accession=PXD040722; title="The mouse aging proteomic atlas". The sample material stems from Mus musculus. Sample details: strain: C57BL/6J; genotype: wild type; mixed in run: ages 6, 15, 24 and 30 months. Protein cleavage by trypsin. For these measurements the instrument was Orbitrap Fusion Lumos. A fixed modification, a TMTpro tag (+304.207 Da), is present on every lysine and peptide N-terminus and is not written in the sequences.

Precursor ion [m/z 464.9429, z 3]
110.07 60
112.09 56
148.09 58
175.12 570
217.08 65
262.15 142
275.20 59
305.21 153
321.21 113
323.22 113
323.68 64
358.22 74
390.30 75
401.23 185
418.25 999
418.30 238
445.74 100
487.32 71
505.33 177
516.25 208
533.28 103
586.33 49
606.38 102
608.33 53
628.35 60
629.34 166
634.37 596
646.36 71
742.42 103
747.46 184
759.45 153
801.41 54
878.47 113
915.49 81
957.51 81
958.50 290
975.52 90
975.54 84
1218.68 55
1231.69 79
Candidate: ISEIIDSRR (prob. 99%)
Mods: only the fixed ones; Molecular formula: C53[13C]7H106N16[15N]2O19; Calculated mass: 1391.8057 Da; Precursor error: +0.8 ppm; Explained intensity: 79%; Bond coverage: 7 of 8; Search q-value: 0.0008; Protein's organism: Mus musculus; Neutral mass: 1391.807 Da; Order not shown by the fragments: S7-R8
Fragment assignments:
112.09 → immonium R-NH3
175.12 → y1
217.08 → SE internal
305.21 → cleaved tag
323.68 → y5++
390.30 → a1
401.23 → y3-NH3
418.25 → y3
418.30 → b1
487.32 → b2-H2O
505.33 → b2
516.25 → y4-NH3
533.28 → y4
606.38 → a3
628.35 → y5-H2O
629.34 → y5-NH3
634.37 → b3
646.36 → y5
742.42 → y6-NH3
747.46 → b4
759.45 → y6
957.51 → y8-H2O
958.50 → y8-NH3
975.52 → y8